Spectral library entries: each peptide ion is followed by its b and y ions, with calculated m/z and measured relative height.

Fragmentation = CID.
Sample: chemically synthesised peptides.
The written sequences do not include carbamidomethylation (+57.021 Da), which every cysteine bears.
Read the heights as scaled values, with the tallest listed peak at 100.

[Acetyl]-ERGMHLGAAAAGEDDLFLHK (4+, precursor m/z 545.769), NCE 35
258.150   3 = y6+++
272.666   2 = y4++
284.172   18 = y2+
327.145   57 = b5++
328.162   5 = b2+
329.208   22 = y5++
369.850   6 = b11+++
383.687   30 = b6++
385.183   5 = b3+
386.721   21 = y6++
388.857   3 = b12+++
397.256   18 = y3+
412.198   33 = b7++
431.872   1 = b13+++
444.235   29 = y7++
447.716   46 = b8++
453.230   1 = y13+++
470.214   3 = b14+++
483.235   69 = b9++
508.556   8 = b15+++
508.756   10 = y8++
509.932   20 = y15+++
516.224   20 = b4+
518.753   90 = b10++
537.267   19 = y9++
554.272   42 = b11++
555.618   8 = y16+++
572.785   19 = y10++
582.783   42 = b12++
595.274   1 = b17+++
599.298   2 = y17+++
608.304   27 = y11++
618.305   2 = y18+++
632.969   6 = b18+++
643.822   22 = y12++
647.304   42 = b13++
653.282   61 = b5+
657.408   14 = y5+
670.339   2 = y19+++
679.341   33 = y13++
704.817   29 = b14++
707.852   53 = y14++
762.331   100 = b15++
764.394   29 = y15++
766.366   5 = b6+
772.435   13 = y6+
818.873   28 = b16++
823.388   1 = b7+
887.462   20 = y7+
892.407   18 = b17++
894.425   3 = b8+
948.949   11 = b18++
965.462   2 = b9+
1016.505   3 = y8+
1017.479   2 = b19++
1036.499   2 = b10+
1073.526   11 = y9+
1144.563   4 = y10+
1215.600   1 = y11+

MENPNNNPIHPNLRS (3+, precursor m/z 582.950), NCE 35
261.090   14 = b2+
262.151   2 = y2+
362.198   3 = y6++
375.133   12 = b3+
467.267   9 = y8++
472.186   3 = b4+
489.278   2 = y4+
524.288   6 = y9++
586.229   4 = b5+
629.785   2 = b11++
638.331   7 = y11++
686.858   61 = y12++
700.272   1 = b6+
723.390   5 = y6+
743.879   100 = y13++
808.400   16 = y14++
814.315   27 = b7+
821.399   6 = b14++
933.526   2 = y8+

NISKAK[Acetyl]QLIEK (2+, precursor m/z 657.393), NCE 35
228.134   9 = b2+
257.653   10 = b5++
276.155   12 = y2+
315.166   4 = b3+
389.239   12 = y3+
406.735   1 = b7++
443.261   2 = b4+
463.277   3 = b8++
500.314   12 = y8++
502.324   10 = y4+
514.298   6 = b5+
519.819   1 = b9++
543.830   100 = y9++
584.340   3 = b10++
600.372   13 = y10++
630.382   13 = y5+
684.404   8 = b6+
800.488   26 = y6+
812.462   9 = b7+
871.525   58 = y7+
925.547   15 = b8+
999.620   19 = y8+
1038.631   26 = b9+
1086.652   58 = y9+
1167.673   16 = b10+

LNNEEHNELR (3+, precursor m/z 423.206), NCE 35
228.134   12 = b2+
288.203   7 = y2+
334.677   4 = y5++
342.177   1 = b3+
369.164   2 = b6++
399.199   15 = y6++
417.246   8 = y3+
463.720   5 = y7++
471.220   2 = b4+
490.707   2 = b8++
520.741   100 = y8++
531.289   4 = y4+
577.763   58 = y9++
668.347   1 = y5+
797.390   1 = y6+

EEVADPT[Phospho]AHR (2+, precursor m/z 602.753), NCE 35
175.119   2 = y1+
259.092   17 = b2+
312.178   21 = y2+
331.145   8 = y5++
358.161   11 = b3+
383.215   11 = y3+
388.658   2 = y6++
424.177   17 = y7++
429.198   5 = b4+
473.711   21 = y8++
515.698   15 = b9++
538.232   10 = y9++
544.225   40 = b5+
564.229   39 = y4+
661.282   100 = y5+
776.309   25 = y6+
822.292   5 = b7+
847.346   22 = y7+
893.329   2 = b8+
946.414   9 = y8+
1030.388   3 = b9+
1075.457   4 = y9+

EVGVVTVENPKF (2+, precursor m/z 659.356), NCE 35
229.118   3 = b2+
286.140   3 = b3+
294.181   2 = y2+
367.198   30 = y6++
385.208   14 = b4+
391.234   15 = y3+
467.256   6 = y8++
484.277   13 = b5+
505.277   20 = y4+
576.817   9 = b11++
585.324   6 = b6+
634.320   28 = y5+
684.393   5 = b7+
733.388   24 = y6+
813.435   9 = b8+
834.436   81 = y7+
927.478   8 = b9+
933.504   100 = y8+
1032.572   2 = y9+
1089.594   21 = y10+

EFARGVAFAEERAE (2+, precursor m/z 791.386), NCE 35
277.118   2 = b2+
348.155   3 = b3+
375.199   12 = y3+
504.257   15 = b4+
539.762   9 = y10++
617.812   18 = y11++
633.284   3 = y5+
653.331   14 = y12++
660.346   27 = b6+
704.321   10 = y6+
717.860   3 = b13++
726.865   100 = y13++
851.389   4 = y7+
922.427   10 = y8+
1078.516   14 = y10+
1207.574   6 = b11+
1234.617   2 = y11+
1305.655   2 = y12+

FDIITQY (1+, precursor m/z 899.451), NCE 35
263.103   1 = b2+
310.140   5 = y2+
376.187   17 = b3+
411.187   29 = y3+
489.271   24 = b4+
524.271   9 = y4+
590.318   34 = b5+
637.356   6 = y5+
718.377   100 = b6+